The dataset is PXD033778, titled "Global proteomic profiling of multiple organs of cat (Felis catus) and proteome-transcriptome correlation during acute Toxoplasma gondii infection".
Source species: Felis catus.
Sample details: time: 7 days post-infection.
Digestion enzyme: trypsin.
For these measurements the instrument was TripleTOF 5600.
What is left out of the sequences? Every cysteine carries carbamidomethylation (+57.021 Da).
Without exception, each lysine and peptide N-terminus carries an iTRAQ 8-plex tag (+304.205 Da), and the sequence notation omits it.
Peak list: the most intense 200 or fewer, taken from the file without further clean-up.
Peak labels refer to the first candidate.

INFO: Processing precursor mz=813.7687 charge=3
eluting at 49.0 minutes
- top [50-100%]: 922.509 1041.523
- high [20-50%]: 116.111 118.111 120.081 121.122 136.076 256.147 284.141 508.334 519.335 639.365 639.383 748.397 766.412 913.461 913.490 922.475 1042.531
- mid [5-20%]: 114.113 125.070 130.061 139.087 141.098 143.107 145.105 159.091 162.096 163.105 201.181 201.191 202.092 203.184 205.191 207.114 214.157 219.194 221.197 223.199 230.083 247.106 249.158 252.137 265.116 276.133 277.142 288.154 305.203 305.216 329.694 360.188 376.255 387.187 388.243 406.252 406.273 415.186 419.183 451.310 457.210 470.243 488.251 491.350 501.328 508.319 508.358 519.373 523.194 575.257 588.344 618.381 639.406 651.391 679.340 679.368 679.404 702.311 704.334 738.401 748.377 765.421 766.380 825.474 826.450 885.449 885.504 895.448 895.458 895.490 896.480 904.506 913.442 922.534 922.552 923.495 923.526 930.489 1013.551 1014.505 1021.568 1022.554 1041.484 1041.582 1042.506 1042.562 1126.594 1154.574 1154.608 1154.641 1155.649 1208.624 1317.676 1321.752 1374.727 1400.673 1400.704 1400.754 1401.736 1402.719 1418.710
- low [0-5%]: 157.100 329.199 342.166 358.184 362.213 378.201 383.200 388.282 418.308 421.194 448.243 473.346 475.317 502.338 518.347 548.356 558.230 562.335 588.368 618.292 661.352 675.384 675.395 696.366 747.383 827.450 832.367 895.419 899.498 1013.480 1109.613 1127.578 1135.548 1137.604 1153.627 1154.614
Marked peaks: reporter ion 114.113; reporter ion 116.111; reporter ion 118.111; reporter ion 121.122; Y immonium 136.076; W immonium 159.091; int(IYT-18) 360.188; int(IYT) 378.201; b1 406.252; y1 451.310; a2 491.350; b2-18 501.328; y2 508.334; b2 519.335; int(CSFQ) 523.194; y3 639.383; a3 651.391; b3-18 661.352; b3 679.368; a4 738.401; b4-18 748.397; b4 766.412; y4 825.474; b5-18 895.458; b5 913.461; y5 922.509; y6 1021.568; b6 1041.523; b6 13C 1042.531; b7 1154.608; b8 1317.676; b9-18 1400.704; b9 1418.710
Shortlist:
1. TLCSFQIYTVPWMGK: almost certain, 99%
Modified residues: only the fixed ones
Molecular formula: C99[13C]14H175N25[15N]2O28S2
Theoretical neutral mass: 2438.2952 Da
Intensity explained: 38%
Bond coverage: 14 of 14
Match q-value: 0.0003
Order taken from the database: none